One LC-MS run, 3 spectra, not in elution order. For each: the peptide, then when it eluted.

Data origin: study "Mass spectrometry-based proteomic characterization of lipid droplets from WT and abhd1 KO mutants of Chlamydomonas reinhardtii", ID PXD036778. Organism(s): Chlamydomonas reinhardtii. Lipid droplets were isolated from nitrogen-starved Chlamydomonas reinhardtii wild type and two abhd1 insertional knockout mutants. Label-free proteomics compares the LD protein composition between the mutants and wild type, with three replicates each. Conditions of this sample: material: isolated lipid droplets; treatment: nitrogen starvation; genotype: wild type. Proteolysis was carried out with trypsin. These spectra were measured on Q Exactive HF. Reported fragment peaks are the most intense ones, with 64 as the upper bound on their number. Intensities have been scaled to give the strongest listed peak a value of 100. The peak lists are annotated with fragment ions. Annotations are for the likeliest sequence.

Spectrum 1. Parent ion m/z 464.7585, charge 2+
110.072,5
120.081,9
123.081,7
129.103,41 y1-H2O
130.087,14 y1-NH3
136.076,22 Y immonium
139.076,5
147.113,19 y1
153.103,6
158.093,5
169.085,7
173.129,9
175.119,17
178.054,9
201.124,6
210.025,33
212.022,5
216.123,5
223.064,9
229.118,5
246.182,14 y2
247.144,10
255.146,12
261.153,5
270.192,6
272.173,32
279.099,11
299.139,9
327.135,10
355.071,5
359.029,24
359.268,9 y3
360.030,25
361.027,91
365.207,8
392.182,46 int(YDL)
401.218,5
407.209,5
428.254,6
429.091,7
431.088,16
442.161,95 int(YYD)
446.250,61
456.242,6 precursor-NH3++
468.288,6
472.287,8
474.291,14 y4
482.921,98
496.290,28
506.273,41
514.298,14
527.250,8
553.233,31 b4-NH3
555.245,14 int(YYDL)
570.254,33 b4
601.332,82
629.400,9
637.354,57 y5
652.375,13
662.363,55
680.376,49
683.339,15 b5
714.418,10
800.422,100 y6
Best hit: KYYDLVK - 99%
Recorded at 58.7 min

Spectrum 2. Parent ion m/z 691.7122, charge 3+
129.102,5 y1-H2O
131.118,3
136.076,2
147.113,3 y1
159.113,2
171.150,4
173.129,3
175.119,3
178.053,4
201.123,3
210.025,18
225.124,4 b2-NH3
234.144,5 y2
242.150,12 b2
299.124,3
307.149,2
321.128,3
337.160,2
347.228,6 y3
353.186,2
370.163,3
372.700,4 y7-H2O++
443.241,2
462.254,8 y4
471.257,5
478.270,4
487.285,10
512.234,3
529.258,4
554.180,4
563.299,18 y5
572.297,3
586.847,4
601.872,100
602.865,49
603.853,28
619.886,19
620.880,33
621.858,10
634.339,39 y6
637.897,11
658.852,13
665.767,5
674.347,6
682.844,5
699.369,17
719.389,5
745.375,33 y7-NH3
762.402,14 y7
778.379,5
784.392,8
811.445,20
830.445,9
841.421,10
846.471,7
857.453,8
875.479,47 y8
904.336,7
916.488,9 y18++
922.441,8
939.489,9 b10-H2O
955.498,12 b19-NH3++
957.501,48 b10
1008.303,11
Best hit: LQGGEKVTGSLQLQATDLSK - 99%
Recorded at 73.8 min

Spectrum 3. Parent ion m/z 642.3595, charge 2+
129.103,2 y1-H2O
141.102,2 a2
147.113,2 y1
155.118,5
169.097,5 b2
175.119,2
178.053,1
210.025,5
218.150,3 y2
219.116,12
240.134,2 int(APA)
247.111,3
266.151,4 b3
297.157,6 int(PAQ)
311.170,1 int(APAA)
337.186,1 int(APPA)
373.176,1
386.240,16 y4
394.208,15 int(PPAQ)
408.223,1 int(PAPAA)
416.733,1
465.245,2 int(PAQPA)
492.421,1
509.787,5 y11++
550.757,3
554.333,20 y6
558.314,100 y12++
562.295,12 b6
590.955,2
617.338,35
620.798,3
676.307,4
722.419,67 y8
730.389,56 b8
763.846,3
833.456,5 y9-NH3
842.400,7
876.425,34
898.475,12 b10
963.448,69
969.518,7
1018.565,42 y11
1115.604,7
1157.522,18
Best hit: PAPPAQPAPAPAAK - 99%
Recorded at 26.4 min